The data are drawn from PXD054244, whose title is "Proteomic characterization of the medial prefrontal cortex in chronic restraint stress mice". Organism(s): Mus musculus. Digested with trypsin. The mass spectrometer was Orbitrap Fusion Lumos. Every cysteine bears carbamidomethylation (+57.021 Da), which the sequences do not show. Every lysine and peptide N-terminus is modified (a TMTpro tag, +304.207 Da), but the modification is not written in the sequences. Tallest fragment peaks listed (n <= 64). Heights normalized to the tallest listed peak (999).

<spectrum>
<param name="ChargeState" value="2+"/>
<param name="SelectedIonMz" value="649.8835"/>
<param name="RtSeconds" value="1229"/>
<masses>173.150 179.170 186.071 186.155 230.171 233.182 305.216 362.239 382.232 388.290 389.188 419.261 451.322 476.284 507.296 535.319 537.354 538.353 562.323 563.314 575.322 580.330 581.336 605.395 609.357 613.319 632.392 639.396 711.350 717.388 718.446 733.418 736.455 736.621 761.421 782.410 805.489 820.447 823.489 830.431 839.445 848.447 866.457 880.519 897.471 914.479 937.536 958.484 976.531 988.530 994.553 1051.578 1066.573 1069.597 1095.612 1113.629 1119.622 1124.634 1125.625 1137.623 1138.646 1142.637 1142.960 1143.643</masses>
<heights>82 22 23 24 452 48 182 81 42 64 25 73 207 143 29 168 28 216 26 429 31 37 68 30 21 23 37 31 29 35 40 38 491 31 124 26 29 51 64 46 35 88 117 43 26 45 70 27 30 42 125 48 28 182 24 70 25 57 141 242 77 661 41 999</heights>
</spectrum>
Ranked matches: {"GGGSPTSK": 0.99}
Modified residues: only the fixed ones | Chemical formula: C43[13C]14H97N11[15N]4O18 | Error: +2.9 ppm | Bonds covered: 7 of 7 | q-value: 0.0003 | Observed mass: 1297.752 Da | Stretches of unproven order: none
Explained peaks: 736.455 (y4), 563.314 (b4), 538.353 (y2), 451.322 (y1), 305.216 (whole tag), 535.319 (a4), 476.284 (b3), 761.421 (b6), 848.447 (b7), 362.239 (b1), 419.261 (b2), 937.536 (y7), 823.489 (y5), 820.447 (a7), 830.431 (b7-H2O), 880.519 (y6), 718.446 (y4-H2O), 733.418 (a6), 639.396 (y3), 805.489 (y5-H2O)